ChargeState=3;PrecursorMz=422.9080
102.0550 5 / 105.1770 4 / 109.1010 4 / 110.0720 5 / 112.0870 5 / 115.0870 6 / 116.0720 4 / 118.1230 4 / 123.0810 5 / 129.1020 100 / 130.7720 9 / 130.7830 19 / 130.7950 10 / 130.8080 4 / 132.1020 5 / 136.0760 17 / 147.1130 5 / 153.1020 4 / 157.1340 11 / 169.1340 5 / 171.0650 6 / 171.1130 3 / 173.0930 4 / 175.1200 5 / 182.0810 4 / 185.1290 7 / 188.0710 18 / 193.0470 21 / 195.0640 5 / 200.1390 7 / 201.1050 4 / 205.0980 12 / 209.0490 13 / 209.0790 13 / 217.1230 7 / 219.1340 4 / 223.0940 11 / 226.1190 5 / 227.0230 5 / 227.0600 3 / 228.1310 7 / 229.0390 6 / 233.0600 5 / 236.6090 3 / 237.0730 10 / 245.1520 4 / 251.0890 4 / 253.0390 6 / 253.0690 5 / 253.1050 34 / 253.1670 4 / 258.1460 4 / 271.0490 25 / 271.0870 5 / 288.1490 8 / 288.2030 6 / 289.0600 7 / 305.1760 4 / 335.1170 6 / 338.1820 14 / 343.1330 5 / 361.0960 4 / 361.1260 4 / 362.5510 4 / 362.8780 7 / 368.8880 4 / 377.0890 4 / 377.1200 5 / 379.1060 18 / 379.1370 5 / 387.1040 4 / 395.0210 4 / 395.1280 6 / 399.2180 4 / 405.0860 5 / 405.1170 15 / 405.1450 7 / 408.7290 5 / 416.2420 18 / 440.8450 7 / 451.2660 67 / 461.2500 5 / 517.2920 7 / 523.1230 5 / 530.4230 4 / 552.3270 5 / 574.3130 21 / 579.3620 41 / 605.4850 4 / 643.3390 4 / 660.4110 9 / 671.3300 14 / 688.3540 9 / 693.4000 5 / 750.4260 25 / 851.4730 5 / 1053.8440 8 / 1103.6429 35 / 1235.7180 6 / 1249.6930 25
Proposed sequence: RMKTGNKIRY, probability 99%
Elemental formula: C54H95N19O14S
Calculated mass: 1265.7027 Da
Precursor error: -0.4 ppm
Backbone bonds with an ion: 8 of 9
Precursor neutral mass: 1265.702 Da
Order taken from the database: R1-M2
Interpreted peaks: R-NH3 immonium at 112.09, Y immonium at 136.08, y1 at 182.08, b2 at 288.15, y2 at 338.18, b3-NH3 at 399.22, b7(2+) at 408.73, b3 at 416.24, y3 at 451.27, b4 at 517.29, b5 at 574.31, y4 at 579.36, b6-NH3 at 671.33, b6 at 688.35, y5 at 693.40, y6 at 750.43, y7 at 851.47

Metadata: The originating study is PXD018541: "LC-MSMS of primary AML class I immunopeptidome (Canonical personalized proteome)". Source organism: Homo sapiens. Sample details: material: leukemic blasts; clinical group: acute myeloid leukemia; extract: MHC class I peptides. These are peptides measured without any protease digest. Instrument of acquisition: Q Exactive HF.